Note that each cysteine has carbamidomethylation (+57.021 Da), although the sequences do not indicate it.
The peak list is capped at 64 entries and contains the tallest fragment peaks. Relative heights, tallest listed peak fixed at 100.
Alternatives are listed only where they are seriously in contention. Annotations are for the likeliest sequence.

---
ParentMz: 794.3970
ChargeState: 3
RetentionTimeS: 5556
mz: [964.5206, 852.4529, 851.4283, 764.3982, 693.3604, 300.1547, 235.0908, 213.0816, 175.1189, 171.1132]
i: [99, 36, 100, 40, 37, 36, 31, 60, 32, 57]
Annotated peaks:
  175.1189 y(1) +R
  693.3604 y(6)
  764.3982 y(7) +A
  851.4283 y(8) +S
  964.5206 y(9) +L
  235.0908 a(2)
  171.1132 int(GL)
Peptide: MMGGDGLRDATAAAVLSANYVAAR
Probability correct: 60%
Other contenders: other - 40%
Neutral mass: 2380.169 Da

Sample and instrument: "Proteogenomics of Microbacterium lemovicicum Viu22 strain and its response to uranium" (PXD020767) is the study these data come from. Taxon: Microbacterium sp. LEw-1055. The sample: strain: Viu22. Enzymatic digestion was performed using trypsin. Mass spectrometer: Q Exactive HF.